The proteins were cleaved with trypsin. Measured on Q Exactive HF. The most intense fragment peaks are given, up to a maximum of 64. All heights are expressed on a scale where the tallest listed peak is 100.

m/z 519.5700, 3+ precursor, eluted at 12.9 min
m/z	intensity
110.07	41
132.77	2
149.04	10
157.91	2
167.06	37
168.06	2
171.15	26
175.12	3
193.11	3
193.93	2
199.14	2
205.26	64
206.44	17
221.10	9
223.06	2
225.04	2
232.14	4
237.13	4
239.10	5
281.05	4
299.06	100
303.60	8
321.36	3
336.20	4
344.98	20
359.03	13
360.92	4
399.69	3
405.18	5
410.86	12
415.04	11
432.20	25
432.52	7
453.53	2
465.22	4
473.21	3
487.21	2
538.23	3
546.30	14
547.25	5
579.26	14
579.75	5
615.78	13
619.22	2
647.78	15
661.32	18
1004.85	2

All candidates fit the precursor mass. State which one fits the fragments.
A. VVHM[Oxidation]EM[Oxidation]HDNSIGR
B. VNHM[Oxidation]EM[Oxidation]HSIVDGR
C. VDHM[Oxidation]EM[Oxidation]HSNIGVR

Option A, VVHM[Oxidation]EM[Oxidation]HDNSIGR. Number of matched b and y ions: 8 for A, 2 for B and 1 for C.

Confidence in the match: 99%
Assigned peaks: 110.07 (immonium H) | 171.15 (a_2) | 175.12 (y_1) | 199.14 (b_2) | 232.14 (y_2) | 336.20 (b_3) | 399.69 (y_7(2+)) | 473.21 (y_8(2+)) | 546.30 (y_5) | 661.32 (y_6)